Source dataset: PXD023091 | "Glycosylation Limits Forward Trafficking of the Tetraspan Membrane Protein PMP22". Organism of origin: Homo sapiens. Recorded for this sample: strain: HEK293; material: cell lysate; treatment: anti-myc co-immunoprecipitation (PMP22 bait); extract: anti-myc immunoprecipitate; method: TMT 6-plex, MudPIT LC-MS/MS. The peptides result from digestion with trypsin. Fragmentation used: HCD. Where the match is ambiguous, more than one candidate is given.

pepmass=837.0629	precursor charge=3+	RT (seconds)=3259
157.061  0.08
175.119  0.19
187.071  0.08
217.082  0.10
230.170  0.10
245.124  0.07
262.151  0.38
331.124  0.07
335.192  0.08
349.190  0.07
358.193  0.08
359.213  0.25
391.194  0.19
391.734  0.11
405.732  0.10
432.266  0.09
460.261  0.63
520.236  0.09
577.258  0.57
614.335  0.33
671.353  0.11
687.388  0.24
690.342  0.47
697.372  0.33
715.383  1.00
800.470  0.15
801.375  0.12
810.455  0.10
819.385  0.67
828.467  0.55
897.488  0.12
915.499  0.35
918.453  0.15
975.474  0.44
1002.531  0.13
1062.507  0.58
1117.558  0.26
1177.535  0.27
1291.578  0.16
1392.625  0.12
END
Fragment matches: 715.383: b5; 819.385: y7; 460.261: b2; 1062.507: y10; 577.258: y5; 828.467: b6; 690.342: y6; 975.474: y9; 262.151: y2; 915.499: b7; 697.372: b5-H2O; 614.335: b4; 1177.535: y11; 1117.558: b9; 359.213: b1; 687.388: a5; 175.119: y1; 391.194: y3; 1291.578: y12; 918.453: y8; 800.470: a6; 1002.531: b8; 897.488: b7-H2O; 1392.625: y13; 801.375: y7-H2O; 810.455: b6-H2O; 230.170: cleaved tag; 217.082: internal-DT; 432.266: a2; 520.236: y4; 187.071: internal-GE; 245.124: y2-NH3; 331.124: internal-DTN
Candidate: (tmt)-ETPGTLSSDTNDSGVELGEESR 99%
Modified residues: a TMT 6/10/11-plex tag on the N-terminus; Error: +0.1 ppm; From protein: Transforming acidic coiled-coil-containing protein 1 (TACC1, O75410); Location: 293-314; Measured neutral mass: 2508.167 Da; Residues the ladder does not order: P3-G4